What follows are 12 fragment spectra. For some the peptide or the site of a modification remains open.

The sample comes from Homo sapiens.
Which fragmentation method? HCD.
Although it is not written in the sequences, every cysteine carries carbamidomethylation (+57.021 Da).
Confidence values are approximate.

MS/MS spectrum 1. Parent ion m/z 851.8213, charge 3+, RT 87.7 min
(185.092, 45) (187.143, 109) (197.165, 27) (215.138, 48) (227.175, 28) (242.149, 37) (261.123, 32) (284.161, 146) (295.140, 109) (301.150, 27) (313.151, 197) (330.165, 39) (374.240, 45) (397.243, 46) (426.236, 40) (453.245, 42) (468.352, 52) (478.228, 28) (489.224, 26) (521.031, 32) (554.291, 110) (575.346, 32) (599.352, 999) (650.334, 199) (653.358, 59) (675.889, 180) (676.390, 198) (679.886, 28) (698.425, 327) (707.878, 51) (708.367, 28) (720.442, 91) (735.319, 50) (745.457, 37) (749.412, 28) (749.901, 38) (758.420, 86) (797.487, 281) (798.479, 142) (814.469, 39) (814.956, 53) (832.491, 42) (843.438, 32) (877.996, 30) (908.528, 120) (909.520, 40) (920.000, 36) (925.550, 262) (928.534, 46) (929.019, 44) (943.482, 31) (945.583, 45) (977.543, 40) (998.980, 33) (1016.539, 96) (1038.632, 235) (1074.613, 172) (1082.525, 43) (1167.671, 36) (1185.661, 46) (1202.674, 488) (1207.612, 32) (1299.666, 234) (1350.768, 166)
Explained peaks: y(3) 374.240, y(5) 599.352, y(6) 698.425, y(7) 797.487, y(8) 925.550, y(9) 1038.632, y(12) 1350.768, y(12)^2+ 675.889, b(4) 468.352, b(6) 745.457, b(7) 832.491, b(8) 945.583, b(9) 1074.613, b(10) 1202.674, b(14)^2+ 814.469, b(17)^2+ 977.543, y(8)-NH3 908.528, y(10)-NH3^2+ 575.346, b(8)-NH3 928.534, b(10)-NH3 1185.661, b(13)-NH3^2+ 749.412, int PS 185.092, int II 227.175, int QL 242.149, int QPS-H2O 295.140, int QPS 313.151, int SLE 330.165, int PSQL 426.236, int PQNL 453.245, int INYS 478.228, int PSQLQ 554.291, int PSQLQV 653.358, y(12)^2+ isotope 676.390
Interpretation: KIIINYSLEQPSQLQVVPQNLK as its M+1 isotope
Estimated probability: 0.90
Could also be: none

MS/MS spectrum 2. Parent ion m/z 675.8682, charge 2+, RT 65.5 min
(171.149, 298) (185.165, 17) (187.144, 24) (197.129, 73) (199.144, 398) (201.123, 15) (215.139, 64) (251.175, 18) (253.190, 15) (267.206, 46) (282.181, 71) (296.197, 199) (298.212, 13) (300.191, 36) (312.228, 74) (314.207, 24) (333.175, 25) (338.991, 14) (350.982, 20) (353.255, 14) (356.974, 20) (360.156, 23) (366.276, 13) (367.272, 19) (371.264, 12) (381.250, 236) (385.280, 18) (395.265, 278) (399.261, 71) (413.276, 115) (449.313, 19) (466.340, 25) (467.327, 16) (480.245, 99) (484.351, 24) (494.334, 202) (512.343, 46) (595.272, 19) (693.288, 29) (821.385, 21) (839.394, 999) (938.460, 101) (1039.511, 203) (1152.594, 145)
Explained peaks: y(3) 333.175, y(4) 480.245, y(5) 595.272, y(7) 839.394, y(8) 938.460, y(9) 1039.511, y(10) 1152.594, b(2) 199.144, b(3) 312.228, b(4) 413.276, b(5) 512.343, y(7)-H2O 821.385, b(4)-H2O 395.265, b(5)-H2O 494.334, a(2) 171.149, a(4) 385.280, a(5) 484.351, int IT-CO 187.144, int VP 197.129, int TV 201.123, int IT 215.139, int VIT-H2O 296.197, int VIT 314.207, int PFD 360.156, int PFDFGE 693.288
Interpretation: VVITVPFDFGEK
Estimated probability: 0.99
Could also be: none

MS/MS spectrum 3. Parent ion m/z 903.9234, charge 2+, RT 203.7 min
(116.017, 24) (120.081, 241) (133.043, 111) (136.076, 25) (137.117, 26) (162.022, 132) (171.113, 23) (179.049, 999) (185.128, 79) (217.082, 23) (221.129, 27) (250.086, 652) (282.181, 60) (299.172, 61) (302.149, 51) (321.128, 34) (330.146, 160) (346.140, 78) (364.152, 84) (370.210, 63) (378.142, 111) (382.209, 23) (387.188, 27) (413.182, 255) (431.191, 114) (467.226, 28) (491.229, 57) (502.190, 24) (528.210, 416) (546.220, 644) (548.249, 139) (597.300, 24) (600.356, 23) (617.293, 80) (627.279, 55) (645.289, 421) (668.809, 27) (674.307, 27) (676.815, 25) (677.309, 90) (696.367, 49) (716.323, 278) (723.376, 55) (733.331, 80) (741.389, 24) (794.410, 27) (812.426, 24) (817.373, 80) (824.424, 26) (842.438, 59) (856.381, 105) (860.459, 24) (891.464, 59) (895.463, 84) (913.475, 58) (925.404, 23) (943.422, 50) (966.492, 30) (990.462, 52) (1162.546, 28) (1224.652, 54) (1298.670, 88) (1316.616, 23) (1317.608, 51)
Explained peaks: y(1) 179.049, y(2) 250.086, y(3) 321.128, y(4) 378.142, y(5) 491.229, y(6) 548.249, y(8) 733.331, y(11) 990.462, y(13) 1162.546, b(3) 330.146, b(4) 431.191, b(5) 546.220, b(6) 645.289, b(7) 716.323, b(8) 817.373, b(14) 1316.616, b(4)-H2O 413.182, b(5)-H2O 528.210, b(6)-H2O 627.279, b(9)-H2O 856.381, b(10)-H2O 943.422, a(3) 302.149, a(6) 617.293, int VA 171.113, int TD 217.082, int LGQ 299.172, int FTD-H2O 346.140, int FTD 364.152, int TDVA 387.188, imm. F 120.081, imm. C(cam) 133.043
Interpretation: [-17.0265]-QAFTDVATGSLGQGLGAAC
Estimated probability: 0.99
Could also be: none

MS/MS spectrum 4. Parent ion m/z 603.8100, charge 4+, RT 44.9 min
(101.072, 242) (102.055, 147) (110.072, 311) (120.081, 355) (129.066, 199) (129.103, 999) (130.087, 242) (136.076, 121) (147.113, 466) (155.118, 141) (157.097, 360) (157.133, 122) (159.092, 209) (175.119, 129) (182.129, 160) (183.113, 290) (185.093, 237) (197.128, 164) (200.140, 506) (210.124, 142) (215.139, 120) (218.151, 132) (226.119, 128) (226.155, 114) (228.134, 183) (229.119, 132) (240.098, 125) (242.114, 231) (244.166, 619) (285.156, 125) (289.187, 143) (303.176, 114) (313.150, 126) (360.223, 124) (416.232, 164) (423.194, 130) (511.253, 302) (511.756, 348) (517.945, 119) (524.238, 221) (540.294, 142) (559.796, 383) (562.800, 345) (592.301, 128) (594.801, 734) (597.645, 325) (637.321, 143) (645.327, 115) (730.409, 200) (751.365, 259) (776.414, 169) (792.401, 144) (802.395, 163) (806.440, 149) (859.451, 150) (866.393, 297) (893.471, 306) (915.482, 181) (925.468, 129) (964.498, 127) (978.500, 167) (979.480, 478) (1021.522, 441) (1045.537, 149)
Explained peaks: y(1) 147.113, y(2) 244.166, y(7) 806.440, y(8) 893.471, y(9) 964.498, y(10) 1021.522, y(11)^2+ 559.796, y(1)-H2O 129.103, y(1)-NH3 130.087, y(2)-H2O 226.155, y(12)-NH3^2+ 594.801, int PGA 226.119, int GPS 242.114, int SPGA 313.150, imm. F 120.081, imm. W 159.092
Interpretation: [+42.0106]-GTWPRGPSTPKSPGASNFSTLPK
Estimated probability: 0.90
Could also be: none
Probable second peptide in the scan: EQHQKLWEEQLAAAK (3+), giving y(2) 218.151, y(3) 289.187, y(4) 360.223, y(7) 730.409, y(8) 859.451, y(9) 1045.537

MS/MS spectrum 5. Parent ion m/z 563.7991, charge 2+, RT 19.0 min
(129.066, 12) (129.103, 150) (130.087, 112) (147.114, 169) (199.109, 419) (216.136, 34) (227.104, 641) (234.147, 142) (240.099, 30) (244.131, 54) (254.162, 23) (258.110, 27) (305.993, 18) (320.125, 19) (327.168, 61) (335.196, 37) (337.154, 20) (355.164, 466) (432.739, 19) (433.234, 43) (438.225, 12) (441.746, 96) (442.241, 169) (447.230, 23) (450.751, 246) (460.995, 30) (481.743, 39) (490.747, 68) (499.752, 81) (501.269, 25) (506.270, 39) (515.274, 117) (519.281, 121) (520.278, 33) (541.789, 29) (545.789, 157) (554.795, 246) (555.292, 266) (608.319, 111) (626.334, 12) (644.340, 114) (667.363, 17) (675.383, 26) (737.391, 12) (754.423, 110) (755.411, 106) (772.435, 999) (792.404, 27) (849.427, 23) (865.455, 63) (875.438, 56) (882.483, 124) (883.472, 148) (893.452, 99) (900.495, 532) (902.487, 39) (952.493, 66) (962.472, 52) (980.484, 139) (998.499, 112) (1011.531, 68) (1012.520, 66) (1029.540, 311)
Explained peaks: y(1) 147.114, y(2) 234.147, y(3) 335.196, y(5) 519.281, y(6) 675.383, y(7) 772.435, y(8) 900.495, y(8)^2+ 450.751, y(9) 1029.540, y(9)^2+ 515.274, b(2) 227.104, b(3) 355.164, b(5) 608.319, b(7) 792.404, b(8) 893.452, b(8)^2+ 447.230, b(9) 980.484, b(9)^2+ 490.747, y(1)-H2O 129.103, y(1)-NH3 130.087, y(2)-H2O 216.136, y(5)-H2O 501.269, y(7)-H2O 754.423, y(7)-NH3 755.411, y(8)-H2O 882.483, y(8)-NH3 883.472, y(8)-H2O^2+ 441.746, y(8)-NH3^2+ 442.241, y(9)-H2O 1011.531, y(9)-NH3 1012.520, y(9)-H2O^2+ 506.270, b(3)-H2O 337.154, b(8)-H2O 875.438, b(8)-H2O^2+ 438.225, b(9)-H2O 962.472, b(9)-H2O^2+ 481.743, a(2) 199.109, a(3) 327.168, a(8) 865.455, a(9) 952.493, precursor-H2O^2+ 554.795, precursor-NH3^2+ 555.292, int EQ-H2O 240.099, int PR 254.162, int EQ 258.110, int PRPSTS 626.334
Interpretation: PEQPRPSTSK
Estimated probability: 0.99
Could also be: none

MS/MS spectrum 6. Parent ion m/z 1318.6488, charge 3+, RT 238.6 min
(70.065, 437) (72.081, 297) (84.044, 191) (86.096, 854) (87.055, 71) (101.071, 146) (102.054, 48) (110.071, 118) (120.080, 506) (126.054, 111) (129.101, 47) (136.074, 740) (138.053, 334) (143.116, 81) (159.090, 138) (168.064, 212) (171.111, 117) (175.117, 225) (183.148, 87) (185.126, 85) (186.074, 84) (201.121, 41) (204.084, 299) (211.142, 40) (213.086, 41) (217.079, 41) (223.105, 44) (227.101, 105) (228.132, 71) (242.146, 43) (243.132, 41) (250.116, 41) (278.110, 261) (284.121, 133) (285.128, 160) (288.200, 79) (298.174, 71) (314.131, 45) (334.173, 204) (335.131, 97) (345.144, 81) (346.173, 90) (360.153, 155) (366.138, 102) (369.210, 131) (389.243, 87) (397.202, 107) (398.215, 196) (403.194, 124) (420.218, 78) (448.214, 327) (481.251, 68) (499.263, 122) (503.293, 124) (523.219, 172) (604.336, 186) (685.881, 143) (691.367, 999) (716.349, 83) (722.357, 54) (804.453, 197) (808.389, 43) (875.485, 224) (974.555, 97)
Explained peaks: y(1) 175.117, y(5) 604.336, y(6) 691.367, y(7) 804.453, y(8) 875.485, y(9) 974.555, y(13)^2+ 685.881, int VA-CO 143.116, int VA 171.111, int PI-CO 183.148, int AL 185.126, int LS 201.121, int PI 211.142, int EP 227.101, int YN-CO 250.116, int YN 278.110, int GEP 284.121, int GEPI 397.202, imm. P 70.065, imm. V 72.081, imm. E-H2O 84.044, imm. L/I 86.096, imm. N 87.055, imm. Q 101.071, imm. E 102.054, imm. H 110.071, imm. F 120.080, imm. Y 136.074
Interpretation: TSYNHLYFLCEQYYTNNMIKGEPIVALSLSQTR
Estimated probability: 0.90
Could also be: none

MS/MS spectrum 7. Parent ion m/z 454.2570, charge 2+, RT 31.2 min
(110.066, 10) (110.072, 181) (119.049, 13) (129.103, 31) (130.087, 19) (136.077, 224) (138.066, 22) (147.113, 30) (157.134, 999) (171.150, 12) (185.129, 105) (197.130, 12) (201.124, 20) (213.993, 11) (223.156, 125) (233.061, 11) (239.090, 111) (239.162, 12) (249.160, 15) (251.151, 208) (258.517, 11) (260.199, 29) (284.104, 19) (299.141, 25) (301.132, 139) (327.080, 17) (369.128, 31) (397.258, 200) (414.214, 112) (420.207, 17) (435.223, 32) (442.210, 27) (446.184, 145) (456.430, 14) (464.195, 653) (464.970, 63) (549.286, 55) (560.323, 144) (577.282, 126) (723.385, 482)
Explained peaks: y(1) 147.113, y(2) 260.199, y(3) 397.258, y(4) 560.323, y(5) 723.385, b(2) 185.129, y(1)-H2O 129.103, y(1)-NH3 130.087, a(2) 157.134, int HI-CO 223.156, int HI 251.151, int YH 301.132, int YHI 414.214, int YYH 464.195, int IYYH 577.282, imm. H 110.072, imm. Y 136.077
Interpretation: AIYYHIK
Estimated probability: 0.98
Could also be: none

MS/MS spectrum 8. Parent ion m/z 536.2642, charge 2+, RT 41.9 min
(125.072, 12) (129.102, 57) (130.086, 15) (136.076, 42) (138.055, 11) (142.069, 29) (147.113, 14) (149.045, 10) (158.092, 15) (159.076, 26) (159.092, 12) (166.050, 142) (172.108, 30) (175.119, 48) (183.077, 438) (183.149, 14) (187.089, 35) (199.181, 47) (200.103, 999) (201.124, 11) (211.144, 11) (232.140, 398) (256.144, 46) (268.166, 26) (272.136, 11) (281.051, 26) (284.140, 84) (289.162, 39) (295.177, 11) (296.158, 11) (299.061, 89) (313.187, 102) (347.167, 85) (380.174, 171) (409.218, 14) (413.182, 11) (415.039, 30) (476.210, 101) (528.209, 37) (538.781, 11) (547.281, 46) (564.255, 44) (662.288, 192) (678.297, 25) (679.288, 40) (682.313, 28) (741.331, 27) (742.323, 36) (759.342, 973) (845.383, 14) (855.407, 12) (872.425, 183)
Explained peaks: y(1) 175.119, y(2) 232.140, y(3) 347.167, y(4) 476.210, y(5) 662.288, y(6) 759.342, y(6)^2+ 380.174, y(7) 872.425, b(2) 200.103, b(3) 313.187, y(1)-NH3 158.092, y(6)-H2O 741.331, y(7)-NH3 855.407, b(2)-NH3 183.077, b(3)-H2O 295.177, b(3)-NH3 296.158, a(2) 172.108, int LP-CO 183.149, int LP 211.144, int PW-CO 256.144, int PW 284.140, int PWE 413.182, int PWED 528.209, imm. W 159.092
Interpretation: AQLPWEDGR
Estimated probability: 0.99
Could also be: none

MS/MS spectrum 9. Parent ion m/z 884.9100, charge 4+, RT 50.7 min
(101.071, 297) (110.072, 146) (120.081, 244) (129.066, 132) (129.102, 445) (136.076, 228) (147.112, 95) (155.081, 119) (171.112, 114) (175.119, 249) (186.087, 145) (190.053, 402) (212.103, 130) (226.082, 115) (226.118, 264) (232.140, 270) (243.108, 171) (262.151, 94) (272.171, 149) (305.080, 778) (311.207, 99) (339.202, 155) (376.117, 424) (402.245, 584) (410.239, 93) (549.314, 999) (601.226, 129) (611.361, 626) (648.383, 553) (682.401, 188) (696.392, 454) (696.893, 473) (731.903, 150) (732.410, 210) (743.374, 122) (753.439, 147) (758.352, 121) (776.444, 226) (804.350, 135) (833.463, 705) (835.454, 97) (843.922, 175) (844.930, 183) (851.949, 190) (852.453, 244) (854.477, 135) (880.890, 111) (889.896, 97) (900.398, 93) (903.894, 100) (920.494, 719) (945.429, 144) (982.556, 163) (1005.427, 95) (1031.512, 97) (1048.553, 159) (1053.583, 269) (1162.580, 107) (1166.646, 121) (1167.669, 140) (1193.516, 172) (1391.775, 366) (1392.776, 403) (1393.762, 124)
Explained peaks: y(1) 175.119, y(2) 232.140, y(4) 402.245, y(5) 549.314, y(6) 648.383, y(7) 776.444, y(8) 833.463, y(9) 920.494, y(10) 1048.553, int GAN 243.108, imm. Q 101.071, imm. F 120.081, imm. Y 136.076
Interpretation: KLGTDKCDN[+0.9840]SSMSLQMGYTQGANQSGQVFGLGR
Estimated probability: 0.30
Could also be: KLGTDKCDNSSMSLQ[+0.9840]MGYTQGANQSGQVFGLGR - 0.25; KLGTDKCDNSSMSLQMGYTQ[+0.9840]GANQSGQVFGLGR - 0.20; KLGTDKCDNSSMSLQMGYTQGAN[+0.9840]QSGQVFGLGR - 0.10
Too few site-determining ions to place the modification firmly.

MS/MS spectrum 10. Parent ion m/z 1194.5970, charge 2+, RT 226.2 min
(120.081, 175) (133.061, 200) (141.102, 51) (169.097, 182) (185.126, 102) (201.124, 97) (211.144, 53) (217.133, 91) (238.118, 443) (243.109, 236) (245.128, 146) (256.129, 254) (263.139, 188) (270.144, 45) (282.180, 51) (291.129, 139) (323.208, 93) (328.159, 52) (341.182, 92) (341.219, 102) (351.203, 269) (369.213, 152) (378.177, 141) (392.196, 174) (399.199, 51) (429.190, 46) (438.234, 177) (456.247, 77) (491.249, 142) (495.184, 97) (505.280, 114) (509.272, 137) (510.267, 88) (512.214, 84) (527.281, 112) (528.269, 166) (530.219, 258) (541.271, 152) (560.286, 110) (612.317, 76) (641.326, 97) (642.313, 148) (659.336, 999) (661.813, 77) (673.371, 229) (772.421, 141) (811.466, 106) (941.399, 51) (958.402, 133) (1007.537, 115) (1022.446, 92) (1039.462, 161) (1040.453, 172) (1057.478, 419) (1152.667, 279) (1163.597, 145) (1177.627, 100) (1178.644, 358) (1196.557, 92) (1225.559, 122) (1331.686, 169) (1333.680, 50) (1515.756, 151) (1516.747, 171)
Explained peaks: y(1) 133.061, y(3) 291.129, y(5) 491.249, y(7) 659.336, y(8) 772.421, y(11) 1163.597, y(13) 1331.686, b(2) 243.109, b(5) 530.219, b(9) 958.402, b(10) 1057.478, b(12) 1225.559, y(7)-H2O 641.326, y(7)-NH3 642.313, b(5)-H2O 512.214, b(9)-NH3 941.399, b(10)-H2O 1039.462, b(10)-NH3 1040.453, int PAS-H2O 238.118, int PAS 256.129, int LPA 282.180, int LPAS 369.213, int PFF 392.196, int PASLS 456.247, int PFFL 505.280, int PASLSA 527.281, int PTTEV 528.269, int PAPFF 560.286, int PAPFFL 673.371, imm. F 120.081
Interpretation: NQGETPTTEVPAPFFLPASLSAN
Estimated probability: 0.90
Could also be: none

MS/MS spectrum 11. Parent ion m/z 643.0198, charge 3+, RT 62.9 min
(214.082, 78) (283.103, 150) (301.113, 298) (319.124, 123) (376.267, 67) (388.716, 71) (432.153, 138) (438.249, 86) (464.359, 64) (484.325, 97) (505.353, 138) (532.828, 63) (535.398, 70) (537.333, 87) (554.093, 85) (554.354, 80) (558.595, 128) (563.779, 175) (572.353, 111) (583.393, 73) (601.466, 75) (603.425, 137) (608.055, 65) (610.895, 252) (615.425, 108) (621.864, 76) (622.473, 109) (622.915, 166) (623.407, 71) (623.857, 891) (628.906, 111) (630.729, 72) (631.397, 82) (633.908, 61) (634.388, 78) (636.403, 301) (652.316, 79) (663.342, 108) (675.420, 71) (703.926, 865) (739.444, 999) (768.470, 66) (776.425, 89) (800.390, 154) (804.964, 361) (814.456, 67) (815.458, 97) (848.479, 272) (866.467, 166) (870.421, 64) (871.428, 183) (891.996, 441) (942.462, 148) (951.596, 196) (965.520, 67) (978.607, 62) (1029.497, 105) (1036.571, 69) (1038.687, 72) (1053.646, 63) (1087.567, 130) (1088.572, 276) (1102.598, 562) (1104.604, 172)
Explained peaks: y(4) 484.325, y(5) 583.393, y(9) 951.596, y(10)^2+ 554.354, y(11)^2+ 610.895, y(12)^2+ 675.420, y(13)^2+ 703.926, y(14)^2+ 739.444, y(15)^2+ 804.964, y(16)^2+ 848.479, y(17)^2+ 891.996, b(3) 319.124, b(2)-H2O 214.082, b(3)-H2O 301.113, b(4)-H2O 432.153
Interpretation: [+43.0058]-TSSMAGELRPASLVVLPR
Estimated probability: 0.99
Could also be: none

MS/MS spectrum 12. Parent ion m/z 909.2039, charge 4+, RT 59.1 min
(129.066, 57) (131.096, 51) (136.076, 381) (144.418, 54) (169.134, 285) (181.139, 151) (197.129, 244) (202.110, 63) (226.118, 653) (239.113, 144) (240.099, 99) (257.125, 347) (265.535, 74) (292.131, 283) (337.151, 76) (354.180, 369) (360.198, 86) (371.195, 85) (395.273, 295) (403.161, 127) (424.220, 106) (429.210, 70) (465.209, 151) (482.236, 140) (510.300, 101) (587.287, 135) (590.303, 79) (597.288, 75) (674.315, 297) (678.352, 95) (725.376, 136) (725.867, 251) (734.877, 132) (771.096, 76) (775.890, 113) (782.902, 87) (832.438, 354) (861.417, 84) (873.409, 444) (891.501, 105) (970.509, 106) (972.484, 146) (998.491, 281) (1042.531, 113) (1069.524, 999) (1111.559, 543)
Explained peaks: y(4) 424.220, y(5) 587.287, y(6) 674.315, y(8) 873.409, y(9) 972.484, y(10) 1069.524, y(14)^2+ 775.890, b(3) 371.195, b(7) 861.417, b(8) 998.491, b(9) 1111.559, b(14)^2+ 782.902, b(15)^2+ 832.438, y(11)-H2O^2+ 590.303, b(4)-NH3 482.236, b(13)-H2O^2+ 725.376, b(13)-NH3^2+ 725.867, int PV-CO 169.134, int PV 197.129, int QP 226.118, int QQ 257.125, int YQ 292.131, int QQP 354.180, imm. Y 136.076
Interpretation: LEQQQPHHIPTSAPVYQQPQQQPVAQSYGGYK as its M+1 isotope
Estimated probability: 0.90
Could also be: none